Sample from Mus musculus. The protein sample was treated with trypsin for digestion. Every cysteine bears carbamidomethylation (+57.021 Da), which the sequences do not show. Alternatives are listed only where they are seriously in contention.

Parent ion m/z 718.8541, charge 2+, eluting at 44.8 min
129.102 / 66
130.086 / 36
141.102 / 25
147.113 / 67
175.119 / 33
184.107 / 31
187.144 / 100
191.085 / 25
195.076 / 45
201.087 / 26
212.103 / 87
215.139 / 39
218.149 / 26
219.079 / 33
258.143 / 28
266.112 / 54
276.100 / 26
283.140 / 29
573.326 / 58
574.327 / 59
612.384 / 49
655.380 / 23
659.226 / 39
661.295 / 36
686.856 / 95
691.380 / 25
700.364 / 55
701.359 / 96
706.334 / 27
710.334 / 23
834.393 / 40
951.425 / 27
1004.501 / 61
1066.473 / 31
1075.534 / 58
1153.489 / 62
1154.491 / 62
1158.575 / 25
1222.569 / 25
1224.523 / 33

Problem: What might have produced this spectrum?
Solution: {"TIM[Oxidation]AGLQQTNSEK": 0.99}

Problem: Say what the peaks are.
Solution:
  187.144 a2
  686.856 precursor-64^2+
  147.113 y1
  129.102 y1-18
  1004.501 y9
  1075.534 y10
  834.393 y7
  215.139 b2
  130.086 y1-17
  258.143 y2-18
  706.334 y6
  276.100 M[Oxidation]AG internal
  1158.575 y11-64
  1222.569 y11
  710.334 precursor-17^2+

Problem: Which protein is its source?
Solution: Dystrophin (Dmd, P11531), residues 126 to 138.

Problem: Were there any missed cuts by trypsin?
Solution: Count: 0.

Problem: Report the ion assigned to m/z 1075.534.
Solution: The signal at m/z 1075.534 is annotated y10: the last 10 residues (AGLQQTNSEK), charge 1+.

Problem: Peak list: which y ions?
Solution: y1, y6, y7, y9, y10 and y11.